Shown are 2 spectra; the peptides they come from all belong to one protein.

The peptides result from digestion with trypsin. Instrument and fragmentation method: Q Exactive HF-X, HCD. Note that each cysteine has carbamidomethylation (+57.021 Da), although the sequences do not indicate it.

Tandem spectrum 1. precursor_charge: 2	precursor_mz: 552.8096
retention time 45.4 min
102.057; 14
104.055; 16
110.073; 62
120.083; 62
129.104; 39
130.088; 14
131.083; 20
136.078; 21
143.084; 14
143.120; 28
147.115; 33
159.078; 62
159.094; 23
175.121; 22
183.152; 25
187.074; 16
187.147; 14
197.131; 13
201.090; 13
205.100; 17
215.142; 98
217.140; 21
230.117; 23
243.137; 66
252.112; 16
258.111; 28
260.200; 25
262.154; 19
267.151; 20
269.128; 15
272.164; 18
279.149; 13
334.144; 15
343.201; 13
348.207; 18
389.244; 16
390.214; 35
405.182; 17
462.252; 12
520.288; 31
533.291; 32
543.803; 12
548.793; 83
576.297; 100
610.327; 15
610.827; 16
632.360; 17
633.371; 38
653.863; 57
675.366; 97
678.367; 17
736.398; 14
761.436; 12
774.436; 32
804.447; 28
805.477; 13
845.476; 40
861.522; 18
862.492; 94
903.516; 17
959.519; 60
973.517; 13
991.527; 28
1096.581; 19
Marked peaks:
a2: 215.142
b2: 243.137
y1-H2O: 129.104
y5: 633.371
y1: 147.115
y4: 520.288
y8: 991.527
y2: 260.200
immonium M: 104.055
y3: 389.244
immonium E: 102.057
y1-NH3: 130.088
int(TQI): 343.201
y8-H2O: 973.517
prec-H2O^2+: 543.803
y6: 761.436
Candidate: LETQIMELK (99%)

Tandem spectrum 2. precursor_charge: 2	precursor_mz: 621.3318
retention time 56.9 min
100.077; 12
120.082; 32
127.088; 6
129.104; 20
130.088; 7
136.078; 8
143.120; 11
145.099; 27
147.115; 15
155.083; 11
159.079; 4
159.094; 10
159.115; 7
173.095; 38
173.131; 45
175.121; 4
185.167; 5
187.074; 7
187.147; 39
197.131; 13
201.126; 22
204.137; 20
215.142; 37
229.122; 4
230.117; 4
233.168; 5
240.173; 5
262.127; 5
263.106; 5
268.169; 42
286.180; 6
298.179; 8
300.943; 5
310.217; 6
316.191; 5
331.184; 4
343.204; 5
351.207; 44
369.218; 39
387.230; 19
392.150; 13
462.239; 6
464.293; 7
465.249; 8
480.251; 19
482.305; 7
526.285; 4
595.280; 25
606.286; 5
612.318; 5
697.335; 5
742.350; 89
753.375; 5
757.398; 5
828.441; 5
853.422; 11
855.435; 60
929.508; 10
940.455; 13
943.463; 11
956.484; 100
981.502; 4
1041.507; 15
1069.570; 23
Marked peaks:
y8: 956.484
y6: 742.350
y7: 855.435
y3: 351.207
b3-H2O: 268.169
b4-H2O: 369.218
int(TI-CO): 187.147
b2: 173.095
int(TI): 215.142
immonium F: 120.082
a2: 145.099
y5: 595.280
y9: 1069.570
y1-H2O: 129.104
y2: 204.137
b4: 387.230
y4: 480.251
y1: 147.115
int(TI-H2O): 197.131
int(FDE): 392.150
b2-H2O: 155.083
int(TIT-H2O): 298.179
y1-NH3: 130.088
b5-H2O: 482.305
y4-H2O: 462.239
b3: 286.180
int(TIT): 316.191
int(FD): 263.106
y9-H2O^2+: 526.285
Candidate: ATITIFDEFGK (99%)

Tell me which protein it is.
Nuclease SbcCD subunit C (RAK27_05725, A0AAW9JS82, Carnobacterium maltaromaticum).

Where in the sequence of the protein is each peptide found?
ATITIFDEFGK (114-124), LETQIMELK (621-629).

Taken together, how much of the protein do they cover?
Covered: 20 of 1048 residues = 2%.